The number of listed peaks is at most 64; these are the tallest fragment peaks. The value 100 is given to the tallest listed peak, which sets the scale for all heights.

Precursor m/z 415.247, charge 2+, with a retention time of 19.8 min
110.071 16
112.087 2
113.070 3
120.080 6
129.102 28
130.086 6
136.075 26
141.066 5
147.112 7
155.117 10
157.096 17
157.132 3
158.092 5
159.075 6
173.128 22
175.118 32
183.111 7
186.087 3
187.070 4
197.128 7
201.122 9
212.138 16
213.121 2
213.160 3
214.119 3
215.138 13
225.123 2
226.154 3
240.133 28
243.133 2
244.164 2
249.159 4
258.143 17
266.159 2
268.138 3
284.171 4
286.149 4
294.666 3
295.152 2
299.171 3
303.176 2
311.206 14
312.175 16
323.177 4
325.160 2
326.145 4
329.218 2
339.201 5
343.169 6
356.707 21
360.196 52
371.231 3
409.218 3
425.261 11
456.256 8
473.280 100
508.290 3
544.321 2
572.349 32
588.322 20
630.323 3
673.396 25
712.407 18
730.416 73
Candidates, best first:
1) VGTVLGQR (confidence 99%)
Mods: none; Elemental formula: C35H64N12O11; Bond coverage: 7 of 7; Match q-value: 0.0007; From protein: Mitochondrial mRNA pseudouridine synthase RPUSD3 (RPUSD3, Q6P087); Measured neutral mass: 828.479 Da
Assigned peaks:
mz,ion
175.118,y1
303.176,y2
360.196,y3
473.280,y4
572.349,y5
673.396,y6
730.416,y7
157.096,b2
258.143,b3
158.092,y1-NH3
286.149,y2-NH3
343.169,y3-NH3
456.256,y4-NH3
712.407,y7-H2O
356.707,y7-H2O++
240.133,b3-H2O
339.201,b4-H2O
129.102,a2
141.066,internal GT-H2O
159.075,internal GT
173.128,internal TV-CO
183.111,internal TV-H2O
186.087,internal GQ
201.122,internal TV
213.160,internal VL
299.171,internal LGQ
112.087,imm R-NH3

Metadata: The sample under study is from Homo sapiens. Conditions of this sample: strain: A549; material: cell lysate immunoprecipitate; extract: anti-FLAG immunoprecipitation. The digestion used trypsin. Fragmentation: HCD; instrument: Orbitrap Exploris 480.